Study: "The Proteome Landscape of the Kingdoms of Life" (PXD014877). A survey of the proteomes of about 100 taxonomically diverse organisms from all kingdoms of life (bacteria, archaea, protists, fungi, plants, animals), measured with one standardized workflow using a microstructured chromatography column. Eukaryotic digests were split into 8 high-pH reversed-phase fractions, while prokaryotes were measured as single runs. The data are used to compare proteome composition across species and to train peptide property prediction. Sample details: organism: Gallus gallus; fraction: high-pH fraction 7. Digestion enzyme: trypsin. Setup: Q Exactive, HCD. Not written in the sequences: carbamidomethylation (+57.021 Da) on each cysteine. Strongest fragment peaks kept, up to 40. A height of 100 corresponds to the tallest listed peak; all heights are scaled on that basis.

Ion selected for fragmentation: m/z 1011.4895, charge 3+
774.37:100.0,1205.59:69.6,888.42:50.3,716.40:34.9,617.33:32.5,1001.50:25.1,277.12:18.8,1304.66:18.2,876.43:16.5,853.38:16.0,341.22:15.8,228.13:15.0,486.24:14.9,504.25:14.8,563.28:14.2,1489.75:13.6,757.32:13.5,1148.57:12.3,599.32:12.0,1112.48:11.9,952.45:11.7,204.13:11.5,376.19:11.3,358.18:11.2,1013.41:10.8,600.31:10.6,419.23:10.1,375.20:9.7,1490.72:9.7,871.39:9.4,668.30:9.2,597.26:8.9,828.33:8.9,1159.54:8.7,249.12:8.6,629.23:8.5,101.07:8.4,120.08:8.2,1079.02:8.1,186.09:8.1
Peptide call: EFVQLVCPDAGQQAGQVGFLNPNGSSQGK
How sure: 99%
Formula: C130H202N38O44S; Calculated mass: 3031.4458 Da; Explained intensity: 84%; Backbone bonds with an ion: 17 of 28; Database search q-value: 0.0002; Neutral mass: 3031.447 Da; Stretches of unproven order: E1-F2, P8-A10, G11-A14, G15-Q16, P22-N23, G24-S25, S26-Q27, G28-K29
Peak labels: 101.07 is Imm-Q; 120.08 is Imm-F; 186.09 is internal GQ; 204.13 is y2; 228.13 is internal VQ; 249.12 is a2; 277.12 is b2; 341.22 is internal VQL; 358.18 is b3-H2O; 375.20 is internal FVQ; 376.19 is b3; 419.23 is y4; 486.24 is b4-H2O; 504.25 is b4; 563.28 is y6; 597.26 is internal PDAGQQ; 599.32 is b5-H2O; 617.33 is b5; 716.40 is b6; 774.37 is y8; 871.39 is y9-NH3; 876.43 is b7; 888.42 is y9; 1001.50 is y10; 1079.02 is y22++; 1148.57 is y11; 1159.54 is b10; 1205.59 is y12; 1304.66 is y13; 1489.75 is y15